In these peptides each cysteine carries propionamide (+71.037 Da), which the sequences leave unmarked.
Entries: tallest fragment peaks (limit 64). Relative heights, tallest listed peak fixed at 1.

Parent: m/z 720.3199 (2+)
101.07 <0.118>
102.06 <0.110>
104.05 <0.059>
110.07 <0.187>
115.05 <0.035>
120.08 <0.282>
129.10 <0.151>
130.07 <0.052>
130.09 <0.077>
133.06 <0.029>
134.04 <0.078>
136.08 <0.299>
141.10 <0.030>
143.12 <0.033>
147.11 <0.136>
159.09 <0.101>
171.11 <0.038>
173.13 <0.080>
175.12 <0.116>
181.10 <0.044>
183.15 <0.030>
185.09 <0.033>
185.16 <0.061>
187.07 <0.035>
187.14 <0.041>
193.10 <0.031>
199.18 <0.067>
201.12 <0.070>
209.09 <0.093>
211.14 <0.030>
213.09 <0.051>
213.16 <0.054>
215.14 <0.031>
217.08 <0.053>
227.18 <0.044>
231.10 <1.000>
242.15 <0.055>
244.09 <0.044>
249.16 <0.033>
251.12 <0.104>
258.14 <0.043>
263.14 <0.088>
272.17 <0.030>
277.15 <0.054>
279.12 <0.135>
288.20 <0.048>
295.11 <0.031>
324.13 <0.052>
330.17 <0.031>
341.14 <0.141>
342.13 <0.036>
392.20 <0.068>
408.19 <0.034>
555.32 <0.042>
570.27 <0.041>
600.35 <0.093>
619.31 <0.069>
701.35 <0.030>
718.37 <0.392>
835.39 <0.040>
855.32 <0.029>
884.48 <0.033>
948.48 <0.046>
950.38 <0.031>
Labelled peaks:
* 134.04 = y(1)
* 231.10 = y(2)
* 115.05 = b(2)
* 244.09 = b(3)
* 855.32 = b(8)
* 213.09 = y(2)-H2O
* 341.14 = y(3)-H2O
* 342.13 = y(3)-NH3
* 408.19 = int MYL
* 101.07 = imm. Q
* 102.06 = imm. E
* 104.05 = imm. M
* 136.08 = imm. Y
Peptide matches:
- GGETSEMYLIQPD (prob. 45%)
Measured neutral mass: 1438.625 Da

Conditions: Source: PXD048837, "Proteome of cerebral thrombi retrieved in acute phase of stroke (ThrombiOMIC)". Sample from Homo sapiens. The sample: material: cerebral thrombus; clinical group: acute ischemic stroke with large vessel occlusion; treatment: mechanical thrombectomy; extract: gel portion 130-40 kDa, in-gel tryptic digest. The proteins were cleaved with trypsin. MS instrument: Q Exactive | fragmentation: HCD.